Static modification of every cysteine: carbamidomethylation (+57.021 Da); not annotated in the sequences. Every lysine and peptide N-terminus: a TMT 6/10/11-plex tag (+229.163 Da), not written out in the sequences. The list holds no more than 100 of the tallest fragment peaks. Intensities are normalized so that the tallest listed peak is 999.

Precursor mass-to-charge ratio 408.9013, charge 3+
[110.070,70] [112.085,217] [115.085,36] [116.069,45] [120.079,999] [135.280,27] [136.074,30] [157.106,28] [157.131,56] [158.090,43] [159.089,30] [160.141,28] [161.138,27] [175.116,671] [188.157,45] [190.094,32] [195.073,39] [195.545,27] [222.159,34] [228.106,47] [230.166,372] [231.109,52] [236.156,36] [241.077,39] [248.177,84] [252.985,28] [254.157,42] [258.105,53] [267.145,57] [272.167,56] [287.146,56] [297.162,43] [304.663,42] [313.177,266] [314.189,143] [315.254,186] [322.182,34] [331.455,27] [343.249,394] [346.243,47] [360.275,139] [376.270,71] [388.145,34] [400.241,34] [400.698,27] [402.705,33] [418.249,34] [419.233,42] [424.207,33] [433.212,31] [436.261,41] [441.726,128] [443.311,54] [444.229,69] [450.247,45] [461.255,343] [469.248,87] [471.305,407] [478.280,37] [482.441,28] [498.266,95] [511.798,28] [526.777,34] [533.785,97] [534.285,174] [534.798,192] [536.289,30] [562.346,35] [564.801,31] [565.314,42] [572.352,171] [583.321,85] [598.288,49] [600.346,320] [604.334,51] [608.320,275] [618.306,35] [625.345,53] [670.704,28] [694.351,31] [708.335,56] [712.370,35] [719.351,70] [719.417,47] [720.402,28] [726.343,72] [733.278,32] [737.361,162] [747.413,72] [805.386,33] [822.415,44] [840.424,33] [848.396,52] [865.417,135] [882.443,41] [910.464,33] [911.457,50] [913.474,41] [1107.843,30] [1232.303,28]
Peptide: LQEFFRR [likely] / IQEFFRR [long shot]
The sequence fits with Ile and with Leu.
Matched peaks, assuming the first: 112.085 = imm(R-NH3) | 120.079 = imm(F) | 157.106 = y1-H2O | 158.090 = y1-NH3 | 175.116 = y1 | 230.166 = cleaved tag | 258.105 = QE internal | 304.663 = y4-NH3²⁺ | 313.177 = y4²⁺ | 314.189 = y2-NH3 | 315.254 = a1 | 343.249 = b1 | 433.212 = y6-NH3²⁺ | 441.726 = y6²⁺ | 443.311 = a2 | 461.255 = y3-NH3 | 471.305 = b2 | 478.280 = y3 | 572.352 = a3 | 583.321 = b3-NH3 | 600.346 = b3 | 608.320 = y4-NH3 | 625.345 = y4 | 719.417 = a4 | 737.361 = y5-NH3 | 747.413 = b4 | 865.417 = y6-NH3 | 882.443 = y6

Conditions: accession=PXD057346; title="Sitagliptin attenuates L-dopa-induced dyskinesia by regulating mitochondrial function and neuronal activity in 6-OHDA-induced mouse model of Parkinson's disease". Organism: Mus musculus. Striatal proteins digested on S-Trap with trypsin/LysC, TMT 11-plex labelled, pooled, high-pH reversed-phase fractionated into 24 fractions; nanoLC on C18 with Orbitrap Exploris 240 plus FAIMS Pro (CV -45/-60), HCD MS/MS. Recorded for this sample: run type: fraction series; material: striatum; mixed conditions: vehicle + L-dopa and sitagliptin + L-dopa; fraction: fraction 01. Proteins were proteolysed with trypsin. The measurements used Orbitrap Exploris 240 as the mass spectrometer and HCD for fragmentation.